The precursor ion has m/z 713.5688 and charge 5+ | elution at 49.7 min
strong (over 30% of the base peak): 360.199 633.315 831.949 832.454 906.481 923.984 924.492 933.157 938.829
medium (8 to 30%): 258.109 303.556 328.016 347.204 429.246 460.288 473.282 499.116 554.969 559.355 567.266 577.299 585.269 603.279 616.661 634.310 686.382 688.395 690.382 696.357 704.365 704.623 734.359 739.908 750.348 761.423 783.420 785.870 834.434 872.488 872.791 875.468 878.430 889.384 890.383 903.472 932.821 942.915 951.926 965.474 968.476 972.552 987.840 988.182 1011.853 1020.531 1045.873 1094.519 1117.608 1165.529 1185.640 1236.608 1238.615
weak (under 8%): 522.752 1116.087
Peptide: PMTTTAFPTTQRPWTPSPSHRPPTTTEVITAR
Match probability: 99%
Formula: C157H247N45O48S | Monoisotopic mass: 3562.7991 Da | Precursor mass error: +2.4 ppm | Backbone bonds with an ion: 16 of 31 | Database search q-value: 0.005 | Protein's organism: Homo sapiens | Precursor neutral mass: 3562.808 Da | Order taken from the database: P1-A6, T10-R12, P13-T15, H20-R21, P23-T26, T30-R32
Identified fragments: y3 at 347.204; y4 at 460.288; y15+++ at 554.969; y5 at 559.355; b6-H2O at 585.269; b6 at 603.279; y6 at 688.395; y13++ at 739.908; b7 at 750.348; y14++ at 783.420; y15++ at 831.949; y15++ 13C at 832.454; y8-H2O at 872.488; y23+++ at 872.791; y16++ at 875.468; y24+++ at 906.481; y17++ at 923.984; y17++ 13C at 924.492; y25+++ at 938.829; y26+++ at 987.840; y26+++ 13C at 988.182; y20++ at 1116.087; y11 at 1185.640; b22++ at 1238.615

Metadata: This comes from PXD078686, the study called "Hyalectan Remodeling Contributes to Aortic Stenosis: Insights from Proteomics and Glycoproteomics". The sample material stems from Homo sapiens. The sample: material: aortic valve leaflet; extract: 4 M guanidine hydrochloride extract (core matrisome), deglycosylated. Proteolytic enzyme: trypsin. Measured on Q Exactive HF (HCD).